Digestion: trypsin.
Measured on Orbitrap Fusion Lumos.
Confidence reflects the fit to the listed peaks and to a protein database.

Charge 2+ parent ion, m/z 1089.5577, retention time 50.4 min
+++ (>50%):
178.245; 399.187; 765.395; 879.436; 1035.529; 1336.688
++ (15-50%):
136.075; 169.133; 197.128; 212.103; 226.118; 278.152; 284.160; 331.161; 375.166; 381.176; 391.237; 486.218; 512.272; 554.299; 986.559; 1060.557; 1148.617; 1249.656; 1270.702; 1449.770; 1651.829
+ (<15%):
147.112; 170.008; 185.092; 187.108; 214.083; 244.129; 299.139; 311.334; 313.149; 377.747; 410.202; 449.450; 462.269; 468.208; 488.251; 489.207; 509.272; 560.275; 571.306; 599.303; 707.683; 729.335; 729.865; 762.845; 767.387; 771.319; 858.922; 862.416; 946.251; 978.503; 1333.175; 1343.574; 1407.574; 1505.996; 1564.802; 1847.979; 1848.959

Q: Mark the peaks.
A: 147.112: y1 +K; 278.152: y2 +M; 391.237: y3 +L; 554.299: y4 +Y; 765.395: y6 +PN; 879.436: y7 +N; 978.503: y8 +V; 1035.529: y9 +G; 1148.617: y10 +L; 1249.656: y11 +T; 1336.688: y12 +S; 1449.770: y13 +I; 1564.802: y14 +D; 1651.829: y15 +S; 244.129: b3 +GSV; 331.161: b4 +S; 729.335: b8; 862.416: y7-NH3; 226.118: b3-H2O; 313.149: b4-H2O; 410.202: b5-H2O; 509.272: b6-H2O; 169.133: int PV-CO; 185.092: int SP; 187.108: int SV; 197.128: int PV; 212.103: int NP; 284.160: int VSP; 375.166: int PNY; 399.187: int PVSD; 488.251: int PNYL; 489.207: int NPNY; 512.272: int PVSDI; 599.303: int PVSDIS; 136.075: imm(Y)

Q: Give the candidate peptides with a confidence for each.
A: GSVSPVSDISTLGVNPNYLMK
Assignment confidence: 99%
Close rivals: n/a